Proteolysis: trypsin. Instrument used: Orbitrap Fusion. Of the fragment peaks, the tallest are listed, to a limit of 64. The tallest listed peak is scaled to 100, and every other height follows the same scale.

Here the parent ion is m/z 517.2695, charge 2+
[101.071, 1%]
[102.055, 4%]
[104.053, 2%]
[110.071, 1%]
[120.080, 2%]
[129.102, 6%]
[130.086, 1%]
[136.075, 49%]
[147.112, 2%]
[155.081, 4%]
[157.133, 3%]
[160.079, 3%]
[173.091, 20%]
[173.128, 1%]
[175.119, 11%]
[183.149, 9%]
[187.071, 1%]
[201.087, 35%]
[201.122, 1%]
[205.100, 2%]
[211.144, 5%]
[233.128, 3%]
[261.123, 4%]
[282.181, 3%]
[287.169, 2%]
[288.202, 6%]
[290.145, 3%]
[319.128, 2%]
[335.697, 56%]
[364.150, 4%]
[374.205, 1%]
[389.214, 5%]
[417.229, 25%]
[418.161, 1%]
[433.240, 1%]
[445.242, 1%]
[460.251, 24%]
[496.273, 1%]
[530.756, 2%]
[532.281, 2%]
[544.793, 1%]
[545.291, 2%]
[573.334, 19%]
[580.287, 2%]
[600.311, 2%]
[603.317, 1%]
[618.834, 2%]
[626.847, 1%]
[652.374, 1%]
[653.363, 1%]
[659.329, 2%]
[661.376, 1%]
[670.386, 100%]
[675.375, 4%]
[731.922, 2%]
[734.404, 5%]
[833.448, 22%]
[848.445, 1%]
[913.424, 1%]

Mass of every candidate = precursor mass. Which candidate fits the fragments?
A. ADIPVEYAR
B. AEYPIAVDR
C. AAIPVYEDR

Candidate B, AEYPIAVDR. b and y ions matched in the spectrum: 3 for A, 12 for B and 2 for C.

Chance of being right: 0.99
Peak assignments: {"102.06": "imm. E", "136.08": "imm. Y", "173.09": "a(2)", "175.12": "y(1)", "183.15": "int(PI-CO)", "201.09": "b(2)", "211.14": "int(PI)", "233.13": "int(YP-CO)", "261.12": "int(YP)", "282.18": "int(PIA)", "287.17": "y(5)++", "290.15": "y(2)", "335.70": "y(6)++", "364.15": "b(3)", "374.21": "int(YPI)", "389.21": "y(3)", "417.23": "y(7)++", "445.24": "int(YPIA)", "460.25": "y(4)", "496.27": "int(PIAVD)", "573.33": "y(5)", "652.37": "y(6)-H2O", "653.36": "y(6)-NH3", "670.39": "y(6)", "833.45": "y(7)"}